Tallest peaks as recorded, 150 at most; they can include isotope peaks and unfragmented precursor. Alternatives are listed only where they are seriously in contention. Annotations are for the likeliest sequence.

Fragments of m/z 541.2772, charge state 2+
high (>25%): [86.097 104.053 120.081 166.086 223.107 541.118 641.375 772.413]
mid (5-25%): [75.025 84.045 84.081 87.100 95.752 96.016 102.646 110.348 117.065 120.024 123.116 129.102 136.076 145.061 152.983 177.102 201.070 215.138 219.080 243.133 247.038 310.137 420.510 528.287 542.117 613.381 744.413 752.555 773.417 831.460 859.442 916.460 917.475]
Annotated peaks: 166.086 (y(1)), 223.107 (y(2)), 310.137 (y(3)), 528.287 (b(5)), 641.375 (b(6)), 772.413 (b(7)), 859.442 (b(8)), 916.460 (b(9)), 744.413 (a(7)), 117.065 (SG-CO internal), 145.061 (SG internal), 201.070 (MS-H2O internal), 219.080 (MS internal), 86.097 (immonium L/I), 104.053 (immonium M), 120.081 (immonium F), 87.100 (immonium L/I isotope), 773.417 (b(7) isotope)
Peptide call: ARNSVLMSGF (prob. 99%)
Chemical formula: C46H76N14O14S | Monoisotopic mass: 1080.5386 Da | Error: +1.1 ppm | Intensity explained: 64% | Cleavages seen: 5 of 9 | Taxon: Homo sapiens | Neutral mass: 1080.540 Da

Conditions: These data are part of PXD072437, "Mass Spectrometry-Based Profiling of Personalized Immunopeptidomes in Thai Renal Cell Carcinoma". Species of origin: Homo sapiens. Immunopeptidomes of renal cell carcinoma tumours from 13 patients were profiled to find tumour-specific HLA class I ligands and neoantigens. Patient exome sequencing gave personalised protein databases. Peptides were identified by database search and de novo sequencing, and each tumour's peptides were fractionated and run as a fraction series. Sample conditions: material: kidney tumour tissue; clinical group: renal cell carcinoma; extract: HLA class I immunopeptides (W6/32 immunoprecipitation); fraction: 4. Take into account that no protease digestion was applied to these peptides. Data acquired on Q Exactive HF.